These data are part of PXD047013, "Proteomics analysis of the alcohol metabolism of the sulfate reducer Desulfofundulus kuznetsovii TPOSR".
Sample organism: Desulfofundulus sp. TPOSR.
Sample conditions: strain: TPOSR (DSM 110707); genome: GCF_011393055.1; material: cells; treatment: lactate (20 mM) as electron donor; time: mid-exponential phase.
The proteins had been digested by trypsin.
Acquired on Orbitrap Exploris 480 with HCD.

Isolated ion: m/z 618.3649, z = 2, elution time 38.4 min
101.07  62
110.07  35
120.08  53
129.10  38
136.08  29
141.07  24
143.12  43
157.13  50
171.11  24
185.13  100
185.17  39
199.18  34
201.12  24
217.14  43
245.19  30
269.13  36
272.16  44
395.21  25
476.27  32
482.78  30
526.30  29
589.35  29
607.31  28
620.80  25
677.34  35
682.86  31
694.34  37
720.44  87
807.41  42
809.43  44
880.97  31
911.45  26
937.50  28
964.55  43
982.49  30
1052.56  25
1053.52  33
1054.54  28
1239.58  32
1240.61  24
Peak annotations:
245.19,y2 +IL
720.44,y6
964.55,y8 +PF
482.78,y8^2+
526.30,y9^2+ +S
185.13,b2 +LA
272.16,b3 +S
157.13,a2
476.27,internal PQHI
589.35,internal PQHII
101.07,Q immonium
110.07,H immonium
120.08,F immonium
Proposed peptide: LASPFPQHIIL - weak, 50%; else none of these - weak, 50%